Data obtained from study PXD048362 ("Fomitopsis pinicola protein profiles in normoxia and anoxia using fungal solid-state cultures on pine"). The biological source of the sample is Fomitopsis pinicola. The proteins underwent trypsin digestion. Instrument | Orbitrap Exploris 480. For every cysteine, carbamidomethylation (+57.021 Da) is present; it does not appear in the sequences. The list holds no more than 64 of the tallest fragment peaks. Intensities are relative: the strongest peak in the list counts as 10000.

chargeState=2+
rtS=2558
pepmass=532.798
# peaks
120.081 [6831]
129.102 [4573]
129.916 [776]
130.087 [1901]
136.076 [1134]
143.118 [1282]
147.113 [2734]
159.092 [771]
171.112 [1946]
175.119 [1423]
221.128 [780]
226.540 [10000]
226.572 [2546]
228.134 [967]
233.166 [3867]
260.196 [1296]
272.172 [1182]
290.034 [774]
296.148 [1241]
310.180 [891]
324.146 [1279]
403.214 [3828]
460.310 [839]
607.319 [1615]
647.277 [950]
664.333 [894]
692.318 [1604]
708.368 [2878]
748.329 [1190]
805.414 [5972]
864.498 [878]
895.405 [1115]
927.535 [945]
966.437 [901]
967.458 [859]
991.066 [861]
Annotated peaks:
147.113 → y1 +K
260.196 → y2 +L
927.535 → y8
324.146 → b2 +HW
692.318 → b6
129.102 → y1-H2O
130.087 → y1-NH3
296.148 → a2
159.092 → W immonium
Suggested sequence: HWDGPVILK
Confidence: 0.99
Theoretical neutral mass: 1063.5815 Da; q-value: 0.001; Precursor neutral mass: 1063.581 Da